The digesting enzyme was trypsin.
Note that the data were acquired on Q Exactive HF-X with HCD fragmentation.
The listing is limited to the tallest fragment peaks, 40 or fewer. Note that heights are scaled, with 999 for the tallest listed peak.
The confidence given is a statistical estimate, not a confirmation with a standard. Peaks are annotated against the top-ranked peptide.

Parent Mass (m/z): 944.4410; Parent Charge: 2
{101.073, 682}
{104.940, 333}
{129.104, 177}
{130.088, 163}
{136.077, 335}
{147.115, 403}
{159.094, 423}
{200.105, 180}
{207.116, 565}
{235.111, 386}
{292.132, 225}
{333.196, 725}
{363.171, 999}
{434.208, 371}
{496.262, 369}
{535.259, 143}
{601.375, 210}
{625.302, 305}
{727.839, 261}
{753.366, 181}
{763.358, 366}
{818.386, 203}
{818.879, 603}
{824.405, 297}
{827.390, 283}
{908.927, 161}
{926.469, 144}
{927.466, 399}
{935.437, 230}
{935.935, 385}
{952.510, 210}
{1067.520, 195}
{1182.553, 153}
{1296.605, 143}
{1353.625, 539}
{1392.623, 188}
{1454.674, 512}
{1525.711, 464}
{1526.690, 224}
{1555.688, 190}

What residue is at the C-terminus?
It is lysine (K).

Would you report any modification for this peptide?
No, none to report.

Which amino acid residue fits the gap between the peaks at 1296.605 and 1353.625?
The gap equals 57.020 and corresponds to glycine (G), which has a residue mass of 57.021.

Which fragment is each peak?
  147.115 y1 +K
  333.196 y2 +W
  496.262 y3 +Y
  625.302 y4 +E
  753.366 y5 +Q
  824.405 y6 +A
  952.510 y7 +K
  1067.520 y8 +D
  1182.553 y9 +D
  1296.605 y10 +N
  1353.625 y11 +G
  1454.674 y12 +T
  727.839 y12(2+)
  1525.711 y13 +A
  763.358 y13(2+)
  827.390 y14(2+) +Q
  908.927 y15(2+) +Y
  235.111 b2 +AY
  363.171 b3 +Q
  434.208 b4 +A
  535.259 b5 +T
  1392.623 b13
  1555.688 b14 +Y
  129.104 y1-18
  130.088 y1-17
  818.386 y14-18(2+)
  818.879 y14-17(2+)
  207.116 a2
  935.437 parent-18(2+)
  935.935 parent-17(2+)
  200.105 int(QA)
  292.132 int(YQ)
  101.073 immonium Q
  136.077 immonium Y
  159.094 immonium W

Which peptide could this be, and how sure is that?
1. AYQATGNDDKAQEYWK, probability 99%

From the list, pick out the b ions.
b2, b3, b4, b5, b13 and b14.

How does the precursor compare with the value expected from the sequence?
Theoretical m/z = 944.4290, thus error = +12.7 ppm.